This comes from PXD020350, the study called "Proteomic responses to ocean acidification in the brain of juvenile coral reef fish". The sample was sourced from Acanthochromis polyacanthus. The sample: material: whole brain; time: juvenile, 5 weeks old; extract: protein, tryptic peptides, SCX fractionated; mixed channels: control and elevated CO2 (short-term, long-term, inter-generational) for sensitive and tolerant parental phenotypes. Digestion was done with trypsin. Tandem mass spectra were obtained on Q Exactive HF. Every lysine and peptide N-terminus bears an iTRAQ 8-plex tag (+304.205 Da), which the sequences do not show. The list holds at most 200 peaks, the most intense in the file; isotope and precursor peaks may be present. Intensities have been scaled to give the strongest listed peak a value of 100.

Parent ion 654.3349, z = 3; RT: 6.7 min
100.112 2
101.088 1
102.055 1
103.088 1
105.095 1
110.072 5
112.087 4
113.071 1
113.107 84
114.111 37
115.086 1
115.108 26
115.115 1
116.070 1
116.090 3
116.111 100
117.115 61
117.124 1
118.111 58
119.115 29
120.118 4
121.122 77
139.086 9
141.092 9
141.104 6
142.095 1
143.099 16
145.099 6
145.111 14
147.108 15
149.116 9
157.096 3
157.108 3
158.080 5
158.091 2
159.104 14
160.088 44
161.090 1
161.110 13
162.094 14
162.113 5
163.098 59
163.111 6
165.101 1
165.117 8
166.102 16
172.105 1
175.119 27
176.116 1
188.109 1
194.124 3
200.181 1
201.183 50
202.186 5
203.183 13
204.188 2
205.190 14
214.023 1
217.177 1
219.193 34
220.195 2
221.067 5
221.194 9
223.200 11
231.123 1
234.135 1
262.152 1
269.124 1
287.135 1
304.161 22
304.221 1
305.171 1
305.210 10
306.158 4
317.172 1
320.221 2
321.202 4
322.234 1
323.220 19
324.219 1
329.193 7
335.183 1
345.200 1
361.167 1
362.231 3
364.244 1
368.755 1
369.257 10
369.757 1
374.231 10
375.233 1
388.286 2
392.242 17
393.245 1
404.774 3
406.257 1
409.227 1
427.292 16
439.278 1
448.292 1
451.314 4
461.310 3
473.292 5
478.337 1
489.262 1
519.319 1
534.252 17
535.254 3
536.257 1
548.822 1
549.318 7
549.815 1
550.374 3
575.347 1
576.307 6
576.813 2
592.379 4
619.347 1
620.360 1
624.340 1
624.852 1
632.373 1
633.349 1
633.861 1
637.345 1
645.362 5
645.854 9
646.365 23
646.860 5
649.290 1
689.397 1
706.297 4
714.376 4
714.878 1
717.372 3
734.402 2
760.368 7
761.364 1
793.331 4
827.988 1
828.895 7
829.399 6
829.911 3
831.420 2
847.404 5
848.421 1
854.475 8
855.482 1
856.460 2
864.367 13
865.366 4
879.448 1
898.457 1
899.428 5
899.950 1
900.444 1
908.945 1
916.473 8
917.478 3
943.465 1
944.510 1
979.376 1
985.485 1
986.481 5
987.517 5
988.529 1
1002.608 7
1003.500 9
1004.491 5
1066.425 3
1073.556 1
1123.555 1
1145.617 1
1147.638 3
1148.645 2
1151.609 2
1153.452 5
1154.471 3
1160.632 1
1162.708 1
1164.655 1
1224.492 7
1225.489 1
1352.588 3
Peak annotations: 175.119 = y1+ +R; 304.161 = y2+ +E; 534.252 = y4+ +TE; 706.297 = y6+ +GD; 793.331 = y7+ +S; 864.367 = y8+ +A; 979.376 = y9+ +D; 1066.425 = y10+ +S; 1153.452 = y11+ +S; 1224.492 = y12+ +A; 369.257 = b1++ +K; 404.774 = b2++ +A; 448.292 = b3++ +S; 549.318 = b5++ +SD; 714.376 = b9++; 157.108 = y1-H2O+; 158.091 = y1-NH3+; 287.135 = y2-NH3+; 619.347 = b7-H2O++; 102.055 = imm. E; 112.087 = imm. R-NH3; 305.210 = whole tag; 113.107 = tag reporter; 114.111 = tag reporter; 115.108 = tag reporter; 115.115 = tag reporter; 116.111 = tag reporter; 117.115 = tag reporter; 118.111 = tag reporter; 119.115 = tag reporter; 120.118 = tag reporter; 121.122 = tag reporter; 369.757 = b1++ iso1; 535.254 = y4+ iso1; 536.257 = y4+ iso2; 714.878 = b9++ iso1; 865.366 = y8+ iso1; 1225.489 = y12+ iso1
Candidate sequences:
  KASSDASGDTEER | 90%
Modified residues: only the fixed ones
Precursor error: -6.6 ppm
Observed mass: 1959.983 Da